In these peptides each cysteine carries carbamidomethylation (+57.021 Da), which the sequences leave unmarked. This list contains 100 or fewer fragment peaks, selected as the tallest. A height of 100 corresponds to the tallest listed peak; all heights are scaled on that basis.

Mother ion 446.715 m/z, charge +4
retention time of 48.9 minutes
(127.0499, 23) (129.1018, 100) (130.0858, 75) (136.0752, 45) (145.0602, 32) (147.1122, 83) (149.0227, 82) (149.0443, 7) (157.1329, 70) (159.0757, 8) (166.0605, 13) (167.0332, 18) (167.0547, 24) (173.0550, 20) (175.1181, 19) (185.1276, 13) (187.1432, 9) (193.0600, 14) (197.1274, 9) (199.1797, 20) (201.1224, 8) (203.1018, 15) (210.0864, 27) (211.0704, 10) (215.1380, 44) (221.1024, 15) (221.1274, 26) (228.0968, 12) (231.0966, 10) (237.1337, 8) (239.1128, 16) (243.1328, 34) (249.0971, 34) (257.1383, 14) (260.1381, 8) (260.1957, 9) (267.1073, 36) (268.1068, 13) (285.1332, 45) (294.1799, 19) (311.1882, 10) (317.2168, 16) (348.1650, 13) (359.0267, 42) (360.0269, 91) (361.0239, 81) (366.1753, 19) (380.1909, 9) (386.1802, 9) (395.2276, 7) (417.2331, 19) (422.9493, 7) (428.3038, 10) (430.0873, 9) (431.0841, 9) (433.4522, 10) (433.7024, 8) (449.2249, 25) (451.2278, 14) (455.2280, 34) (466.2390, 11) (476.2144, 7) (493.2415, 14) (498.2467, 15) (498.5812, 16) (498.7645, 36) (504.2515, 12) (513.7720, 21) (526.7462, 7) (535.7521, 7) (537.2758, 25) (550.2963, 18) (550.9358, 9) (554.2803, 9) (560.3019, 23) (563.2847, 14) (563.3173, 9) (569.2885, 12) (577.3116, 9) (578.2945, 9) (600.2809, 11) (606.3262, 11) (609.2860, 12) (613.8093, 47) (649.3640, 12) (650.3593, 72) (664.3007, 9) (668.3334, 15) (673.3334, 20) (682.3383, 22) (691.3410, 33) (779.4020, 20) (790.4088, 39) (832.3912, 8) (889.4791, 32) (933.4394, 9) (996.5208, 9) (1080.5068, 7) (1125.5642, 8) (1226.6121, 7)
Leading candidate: DGTFHTEYNRPATFK
Chance of being right: 0.99
Modified residues: none; Elemental formula: C80H114N22O25; Theoretical neutral mass: 1782.8325 Da; Species: Sparus aurata; Observed mass: 1782.831 Da
Ion assignments:
m/z 129.1018: y1-18
m/z 130.0858: y1-17
m/z 136.0752: Y immonium
m/z 145.0602: a2
m/z 147.1122: y1
m/z 173.0550: b2
m/z 294.1799: y2
m/z 386.1802: int. TFH
m/z 395.2276: y3
m/z 417.2331: y7^2+
m/z 455.2280: y11^3+
m/z 498.7645: y8^2+
m/z 504.2515: y12^3+
m/z 554.2803: y9-18^2+
m/z 563.2847: y9^2+
m/z 563.3173: y5
m/z 613.8093: y10^2+
m/z 673.3334: y11-18^2+
m/z 682.3383: y11^2+
m/z 996.5208: y8
m/z 1125.5642: y9
m/z 1226.6121: y10
Probably co-isolated: AIEHVVMNEGLK/3 at m/z 447.24, with b2 185.1276, y2 260.1957, y3 317.2168, b4 451.2278, b5 550.2963, y5 560.3019, b6 649.3640, y6 691.3410, y7 790.4088, y8 889.4791, b10 1080.5068

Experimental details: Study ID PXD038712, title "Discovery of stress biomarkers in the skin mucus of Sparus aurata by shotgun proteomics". Sample: Sparus aurata. Conditions of this sample: material: skin mucus; treatment: hypoxia. The protein sample was treated with trypsin for digestion. Instrument: Q Exactive.